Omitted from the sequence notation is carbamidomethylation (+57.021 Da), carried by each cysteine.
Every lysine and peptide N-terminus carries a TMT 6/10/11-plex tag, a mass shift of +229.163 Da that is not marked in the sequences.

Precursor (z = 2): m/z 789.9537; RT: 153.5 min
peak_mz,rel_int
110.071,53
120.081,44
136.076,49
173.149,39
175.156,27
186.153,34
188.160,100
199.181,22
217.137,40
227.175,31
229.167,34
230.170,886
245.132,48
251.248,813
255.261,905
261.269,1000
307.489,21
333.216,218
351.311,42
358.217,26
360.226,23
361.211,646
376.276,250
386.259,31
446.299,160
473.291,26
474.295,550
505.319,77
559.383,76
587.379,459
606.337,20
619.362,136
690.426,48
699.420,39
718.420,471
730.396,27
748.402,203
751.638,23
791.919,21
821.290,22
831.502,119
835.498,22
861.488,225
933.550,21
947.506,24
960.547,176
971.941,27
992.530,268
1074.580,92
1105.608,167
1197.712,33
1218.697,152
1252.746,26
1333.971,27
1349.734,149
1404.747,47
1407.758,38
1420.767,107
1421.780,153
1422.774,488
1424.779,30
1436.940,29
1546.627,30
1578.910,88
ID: MIIMLENEK
Reliability: 0.99
Calculated mass: 1577.8927 Da
Precursor error: +0.1 ppm
Bonds covered: 8 of 8
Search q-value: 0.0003
Fragment matches: 376.276 y1 +K, 505.319 y2 +E, 619.362 y3 +N, 748.402 y4 +E, 861.488 y5 +L, 992.530 y6 +M, 1105.608 y7 +I, 1218.697 y8 +I, 361.211 b1 +M, 474.295 b2 +I, 587.379 b3 +I, 718.420 b4 +M, 831.502 b5 +L, 960.547 b6 +E, 1074.580 b7 +N, 730.396 y4-H2O, 333.216 a1, 446.299 a2, 559.383 a3, 690.426 a4, 1578.910 parent, 199.181 internal II-CO, 217.137 internal IM-CO, 227.175 internal II, 245.132 internal IM, 358.217 internal IIM, 230.170 intact tag

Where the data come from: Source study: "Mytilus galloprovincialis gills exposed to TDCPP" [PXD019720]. Sample: Mytilus galloprovincialis. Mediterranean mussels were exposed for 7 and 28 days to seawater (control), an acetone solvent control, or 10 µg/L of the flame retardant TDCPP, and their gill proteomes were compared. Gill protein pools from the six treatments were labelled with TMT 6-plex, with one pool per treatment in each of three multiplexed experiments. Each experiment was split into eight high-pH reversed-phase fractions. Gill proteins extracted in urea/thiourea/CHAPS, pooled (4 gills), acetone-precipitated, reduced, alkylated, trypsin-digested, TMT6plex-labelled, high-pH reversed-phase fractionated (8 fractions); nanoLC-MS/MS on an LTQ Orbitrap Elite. The sample was digested using trypsin. Instrument for these spectra: LTQ Orbitrap Elite.